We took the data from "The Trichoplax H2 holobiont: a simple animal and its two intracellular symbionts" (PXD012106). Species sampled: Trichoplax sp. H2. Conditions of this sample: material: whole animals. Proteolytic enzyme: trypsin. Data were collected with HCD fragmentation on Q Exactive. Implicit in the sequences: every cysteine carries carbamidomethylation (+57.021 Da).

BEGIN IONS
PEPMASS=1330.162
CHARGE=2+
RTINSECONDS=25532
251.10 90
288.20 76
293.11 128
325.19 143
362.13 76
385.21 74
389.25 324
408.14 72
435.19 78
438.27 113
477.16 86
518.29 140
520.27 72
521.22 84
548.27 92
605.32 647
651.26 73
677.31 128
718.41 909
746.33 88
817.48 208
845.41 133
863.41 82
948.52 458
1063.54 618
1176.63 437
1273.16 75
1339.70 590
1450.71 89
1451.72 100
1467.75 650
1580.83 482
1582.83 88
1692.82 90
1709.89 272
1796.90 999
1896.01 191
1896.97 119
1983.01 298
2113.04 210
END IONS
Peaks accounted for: 288.20 = y(2); 293.11 = internal YE; 385.21 = b(4); 389.25 = y(3); 408.14 = internal DYE; 518.29 = y(4); 520.27 = a(5); 521.22 = internal IDYE; 548.27 = b(5); 605.32 = y(5); 677.31 = b(6); 718.41 = y(6); 746.33 = b(7)-H2O; 817.48 = y(7); 845.41 = b(8)-H2O; 863.41 = b(8); 948.52 = y(8); 1063.54 = y(9); 1176.63 = y(10); 1339.70 = y(11); 1450.71 = y(12)-NH3; 1451.72 = y(12)-NH3 13C; 1467.75 = y(12); 1580.83 = y(13); 1692.82 = y(14)-NH3; 1709.89 = y(14); 1796.90 = y(15); 1896.01 = y(16); 1983.01 = y(17)
Candidates:
- GVIDYESVSELQYLDMVLSETLR (high)
Modified residues: none; Elemental formula: C117H187N27O41S; Share of listed intensity explained: 88%; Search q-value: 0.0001; Observed mass: 2658.309 Da